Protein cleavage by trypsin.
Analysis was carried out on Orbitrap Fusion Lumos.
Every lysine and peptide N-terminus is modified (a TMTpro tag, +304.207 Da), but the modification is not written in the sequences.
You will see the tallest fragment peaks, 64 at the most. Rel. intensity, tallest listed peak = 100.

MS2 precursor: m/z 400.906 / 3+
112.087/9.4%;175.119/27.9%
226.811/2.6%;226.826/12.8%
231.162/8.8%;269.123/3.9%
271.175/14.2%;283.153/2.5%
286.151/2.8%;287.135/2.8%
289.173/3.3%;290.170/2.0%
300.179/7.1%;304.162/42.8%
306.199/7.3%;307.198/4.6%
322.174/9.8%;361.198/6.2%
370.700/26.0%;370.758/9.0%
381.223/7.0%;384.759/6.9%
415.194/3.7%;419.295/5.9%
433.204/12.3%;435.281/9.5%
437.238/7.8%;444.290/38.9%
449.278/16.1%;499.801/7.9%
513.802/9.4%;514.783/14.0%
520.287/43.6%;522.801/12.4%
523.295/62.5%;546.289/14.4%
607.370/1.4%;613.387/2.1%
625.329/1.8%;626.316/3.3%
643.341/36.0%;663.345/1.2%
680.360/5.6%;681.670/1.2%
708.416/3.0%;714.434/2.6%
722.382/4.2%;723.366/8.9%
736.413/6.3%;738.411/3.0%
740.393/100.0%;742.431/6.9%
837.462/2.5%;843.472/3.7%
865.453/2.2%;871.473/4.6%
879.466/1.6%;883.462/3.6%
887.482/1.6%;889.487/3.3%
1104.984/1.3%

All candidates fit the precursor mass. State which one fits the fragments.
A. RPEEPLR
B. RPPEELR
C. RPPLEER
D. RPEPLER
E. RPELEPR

C fits best. b and y ions matched in the spectrum: 7 for A, 8 for B, 12 for C, 9 for D and 7 for E.

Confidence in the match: 0.99
Interpreted peaks:
y6 740.39
y2 304.16
y5 643.34
y1 175.12
y6++ 370.70
b5++ 449.28
y4 546.29
b2-NH3++ 271.18
y3 433.20
y5++ 322.17
b6++ 513.80
R-NH3 immonium 112.09
y6-NH3 723.37
b1++ 231.16
internal PPLE 437.24
b4++ 384.76
y6-H2O 722.38
y3-H2O 415.19
y5-NH3 626.32
y2-NH3 287.14
y2-H2O 286.15
y5-H2O 625.33